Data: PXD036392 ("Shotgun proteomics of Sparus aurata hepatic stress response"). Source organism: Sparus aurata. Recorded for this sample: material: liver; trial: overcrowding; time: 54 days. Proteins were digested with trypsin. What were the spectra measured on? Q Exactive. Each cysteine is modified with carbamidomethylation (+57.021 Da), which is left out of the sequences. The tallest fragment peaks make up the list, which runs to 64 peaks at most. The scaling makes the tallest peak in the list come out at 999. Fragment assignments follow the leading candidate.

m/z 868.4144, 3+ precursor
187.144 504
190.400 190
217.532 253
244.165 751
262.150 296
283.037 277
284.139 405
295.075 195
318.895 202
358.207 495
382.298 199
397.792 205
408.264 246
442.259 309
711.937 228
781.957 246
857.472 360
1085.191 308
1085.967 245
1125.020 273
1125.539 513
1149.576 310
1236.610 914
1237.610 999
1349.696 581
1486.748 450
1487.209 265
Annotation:
244.165: y2
284.139: internal PW
358.207: y3
857.472: y8
1125.020: y20 2+
1149.576: y10
1236.610: y11
1237.610: y11 13C
1349.696: y12
1486.748: y13
Potential peptides:
  APWSMDANLMHISYESGILENPK (0.90)
Theoretical neutral mass: 2602.2196 Da
Mass error: +0.7 ppm
Share of listed intensity explained: 54%
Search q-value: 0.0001
Precursor neutral mass: 2602.221 Da
Residues the ladder does not order: A1-W3, S4-M10, Y14-E15, S16-E20, P22-K23